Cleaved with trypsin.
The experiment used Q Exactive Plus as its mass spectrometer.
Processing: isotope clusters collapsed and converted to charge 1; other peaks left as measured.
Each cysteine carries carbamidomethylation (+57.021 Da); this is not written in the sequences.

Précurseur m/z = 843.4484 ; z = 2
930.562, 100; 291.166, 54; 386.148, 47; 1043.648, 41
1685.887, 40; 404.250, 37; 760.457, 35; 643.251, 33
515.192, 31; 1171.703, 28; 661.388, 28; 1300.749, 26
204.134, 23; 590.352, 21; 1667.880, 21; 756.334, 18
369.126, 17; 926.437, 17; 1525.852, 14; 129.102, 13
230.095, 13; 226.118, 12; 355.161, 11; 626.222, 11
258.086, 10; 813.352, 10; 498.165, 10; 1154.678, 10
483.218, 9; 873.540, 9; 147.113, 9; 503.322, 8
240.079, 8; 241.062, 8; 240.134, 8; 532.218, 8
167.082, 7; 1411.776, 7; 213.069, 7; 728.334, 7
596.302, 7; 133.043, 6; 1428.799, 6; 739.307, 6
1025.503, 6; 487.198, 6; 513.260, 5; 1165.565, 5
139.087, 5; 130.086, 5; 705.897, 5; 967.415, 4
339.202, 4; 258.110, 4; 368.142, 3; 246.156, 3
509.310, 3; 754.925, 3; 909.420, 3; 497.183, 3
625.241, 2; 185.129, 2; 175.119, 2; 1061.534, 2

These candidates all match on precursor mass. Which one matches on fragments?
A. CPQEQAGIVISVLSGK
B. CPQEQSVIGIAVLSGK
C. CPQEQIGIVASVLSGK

Final answer: C, CPQEQIGIVASVLSGK. b and y ions matched: 15 for A, 14 for B and 22 for C.

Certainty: secure, 99%
Interpreted peaks: 930.562 -> y_10; 291.166 -> y_3; 386.148 -> b_3; 1043.648 -> y_11; 1685.887 -> precursor; 404.250 -> y_4; 760.457 -> y_8; 643.251 -> b_5; 515.192 -> b_4; 1171.703 -> y_12; 661.388 -> y_7; 1300.749 -> y_13; 204.134 -> y_2; 590.352 -> y_6; 756.334 -> b_6; 369.126 -> b_3-NH3; 926.437 -> b_8; 1525.852 -> y_15; 129.102 -> y_1-H2O; 230.095 -> a_2; 226.118 -> int PQ; 355.161 -> int PQE; 626.222 -> b_5-NH3; 813.352 -> b_7; 498.165 -> b_4-NH3; 1154.678 -> y_12-NH3; 483.218 -> int PQEQ; 873.540 -> y_9; 147.113 -> y_1; 503.322 -> y_5; 240.079 -> b_2-H2O; 1411.776 -> y_14-NH3; 596.302 -> int PQEQI; 133.043 -> a_1; 1428.799 -> y_14; 739.307 -> b_6-NH3; 1025.503 -> b_9; 487.198 -> a_4; 1165.565 -> b_11-H2O; 130.086 -> y_1-NH3; 705.897 -> y_14-H2O++; 258.110 -> int QE; 368.142 -> b_3-H2O; 754.925 -> y_15-NH3++; 909.420 -> b_8-NH3; 497.183 -> b_4-H2O; 625.241 -> b_5-H2O